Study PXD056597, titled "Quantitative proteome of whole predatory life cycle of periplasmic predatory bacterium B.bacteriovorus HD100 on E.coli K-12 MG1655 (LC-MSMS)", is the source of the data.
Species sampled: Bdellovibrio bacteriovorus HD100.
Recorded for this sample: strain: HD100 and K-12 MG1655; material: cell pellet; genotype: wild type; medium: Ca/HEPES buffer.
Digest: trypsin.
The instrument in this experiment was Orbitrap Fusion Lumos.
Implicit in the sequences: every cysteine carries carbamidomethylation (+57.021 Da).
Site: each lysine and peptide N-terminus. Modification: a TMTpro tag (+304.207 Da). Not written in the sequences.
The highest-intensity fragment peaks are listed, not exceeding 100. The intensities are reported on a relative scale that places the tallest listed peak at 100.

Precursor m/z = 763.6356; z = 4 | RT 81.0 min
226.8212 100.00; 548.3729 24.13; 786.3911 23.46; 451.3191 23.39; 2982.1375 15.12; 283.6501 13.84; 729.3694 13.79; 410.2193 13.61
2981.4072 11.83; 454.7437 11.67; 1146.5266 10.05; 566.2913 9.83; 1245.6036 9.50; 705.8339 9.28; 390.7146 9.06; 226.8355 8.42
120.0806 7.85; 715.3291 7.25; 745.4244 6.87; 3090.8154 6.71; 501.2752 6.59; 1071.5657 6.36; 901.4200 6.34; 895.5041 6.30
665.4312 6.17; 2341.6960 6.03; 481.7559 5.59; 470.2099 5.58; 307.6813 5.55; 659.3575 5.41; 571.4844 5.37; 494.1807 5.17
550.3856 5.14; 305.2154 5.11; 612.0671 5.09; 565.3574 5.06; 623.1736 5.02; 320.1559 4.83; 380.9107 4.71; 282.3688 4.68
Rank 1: NM(ox)ITGAAQMDGAILVVSSADGPMPQTR
Match confidence: fairly high, 90%
Modified residues: oxidation on M2
Molecular formula: C121[13C]7H216N34[15N]2O43S3
Theoretical neutral mass: 3050.5160 Da
Intensity explained: 19%
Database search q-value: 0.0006
Protein match: Elongation factor Tu (tuf, Q6MJ00)
Protein's organism: Bdellovibrio bacteriovorus
Precursor neutral mass: 3050.513 Da
Assignments:
- 501.2752: y4
- 729.3694: y6 +PM
- 786.3911: y7 +G
- 901.4200: y8 +D
- 1146.5266: y11 +SSA
- 1245.6036: y12 +V
- 566.2913: b2 +NM(ox)
- 305.2154: cleaved tag